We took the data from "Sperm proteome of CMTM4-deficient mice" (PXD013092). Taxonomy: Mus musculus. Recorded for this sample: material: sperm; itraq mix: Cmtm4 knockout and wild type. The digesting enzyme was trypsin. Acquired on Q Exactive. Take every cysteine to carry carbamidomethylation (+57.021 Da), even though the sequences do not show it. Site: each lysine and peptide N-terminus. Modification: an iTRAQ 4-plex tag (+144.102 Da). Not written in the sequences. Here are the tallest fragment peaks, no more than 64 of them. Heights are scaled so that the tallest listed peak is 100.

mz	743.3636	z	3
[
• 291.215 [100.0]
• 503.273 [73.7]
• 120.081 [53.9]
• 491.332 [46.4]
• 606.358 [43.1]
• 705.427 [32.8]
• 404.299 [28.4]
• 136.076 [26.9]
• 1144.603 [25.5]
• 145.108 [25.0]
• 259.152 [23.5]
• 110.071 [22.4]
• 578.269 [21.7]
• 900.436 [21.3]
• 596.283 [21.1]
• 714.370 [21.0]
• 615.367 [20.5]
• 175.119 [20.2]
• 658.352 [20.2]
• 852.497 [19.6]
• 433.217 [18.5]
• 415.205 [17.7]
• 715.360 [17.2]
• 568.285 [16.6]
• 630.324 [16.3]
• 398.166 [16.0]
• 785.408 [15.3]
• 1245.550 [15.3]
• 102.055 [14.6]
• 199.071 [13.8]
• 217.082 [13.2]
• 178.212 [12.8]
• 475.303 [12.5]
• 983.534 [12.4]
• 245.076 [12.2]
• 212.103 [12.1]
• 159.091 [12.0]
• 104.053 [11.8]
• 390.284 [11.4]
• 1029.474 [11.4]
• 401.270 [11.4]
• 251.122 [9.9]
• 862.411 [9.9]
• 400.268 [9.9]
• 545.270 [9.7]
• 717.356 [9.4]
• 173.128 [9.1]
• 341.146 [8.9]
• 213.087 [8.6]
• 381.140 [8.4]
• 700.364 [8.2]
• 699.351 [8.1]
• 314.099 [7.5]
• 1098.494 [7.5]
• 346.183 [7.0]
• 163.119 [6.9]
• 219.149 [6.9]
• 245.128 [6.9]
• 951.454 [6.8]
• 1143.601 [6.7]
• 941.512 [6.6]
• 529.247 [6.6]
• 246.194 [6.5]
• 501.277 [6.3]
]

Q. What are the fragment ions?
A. 291.215 y1 +K; 404.299 y2 +I; 491.332 y3 +S; 606.358 y4 +D; 705.427 y5 +V; 852.497 y6 +F; 983.534 y7 +M; 259.152 b1 +N; 503.273 b3 +PF; 714.370 b5 +PN; 785.408 b6 +A; 900.436 b7 +D; 1029.474 b8 +E; 1245.550 b10 +SE; 1098.494 b9-H2O; 199.071 int. ES-H2O; 212.103 int. PN; 217.082 int. ES; 245.076 int. DE; 245.128 int. PF; 398.166 int. PNAD; 102.055 imm. E; 104.053 imm. M; 120.081 imm. F; 145.108 tag ion

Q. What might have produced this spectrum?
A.
- NPFPNADESEMFVDSIK [high, 99%]

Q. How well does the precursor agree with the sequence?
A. With a calculated m/z of 743.3643, the error comes to -0.9 ppm.